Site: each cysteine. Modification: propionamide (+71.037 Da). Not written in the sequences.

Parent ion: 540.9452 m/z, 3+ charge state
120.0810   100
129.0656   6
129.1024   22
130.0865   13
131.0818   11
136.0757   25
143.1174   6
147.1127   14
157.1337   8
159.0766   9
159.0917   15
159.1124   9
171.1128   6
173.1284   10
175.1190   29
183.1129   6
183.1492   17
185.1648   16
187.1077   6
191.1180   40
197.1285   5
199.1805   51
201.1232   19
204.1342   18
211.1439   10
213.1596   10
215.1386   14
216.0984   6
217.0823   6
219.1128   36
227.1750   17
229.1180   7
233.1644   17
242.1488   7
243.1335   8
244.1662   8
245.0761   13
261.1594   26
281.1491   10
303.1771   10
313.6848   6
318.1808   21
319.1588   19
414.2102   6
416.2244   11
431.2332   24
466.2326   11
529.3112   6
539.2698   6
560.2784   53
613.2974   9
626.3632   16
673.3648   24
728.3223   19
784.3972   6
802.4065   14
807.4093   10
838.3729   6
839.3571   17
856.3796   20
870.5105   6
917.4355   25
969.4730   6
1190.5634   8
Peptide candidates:
* AFVLSSVDELEQQR, probability 0.99
Modified residues: none
Chemical formula: C70H113N19O25
Cleavages seen: 10 of 13
Source protein: von Willebrand factor (VWF, P04275)
Taxon: Homo sapiens
Measured neutral mass: 1619.814 Da
Fragment assignments: imm. F at 120.0810; y1 at 175.1190; a2 at 191.1180; b2 at 219.1128; y2 at 303.1771; b3 at 318.1808; y3-NH3 at 414.2102; y3 at 431.2332; y4 at 560.2784; y5 at 673.3648; y6-H2O at 784.3972; y6 at 802.4065; y7 at 917.4355; y10 at 1190.5634

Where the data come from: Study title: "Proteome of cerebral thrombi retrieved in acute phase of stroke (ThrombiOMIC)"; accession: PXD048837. Organism(s): Homo sapiens. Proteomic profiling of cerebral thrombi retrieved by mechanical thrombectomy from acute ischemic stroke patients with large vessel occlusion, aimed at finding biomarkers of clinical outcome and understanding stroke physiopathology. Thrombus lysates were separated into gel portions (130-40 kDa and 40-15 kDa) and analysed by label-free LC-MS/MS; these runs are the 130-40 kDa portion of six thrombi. Recorded for this sample: material: cerebral thrombus; clinical group: acute ischemic stroke with large vessel occlusion; treatment: mechanical thrombectomy; extract: gel portion 130-40 kDa, in-gel tryptic digest. Enzyme used for proteolysis: trypsin. MS2 spectra: HCD, acquired on Q Exactive.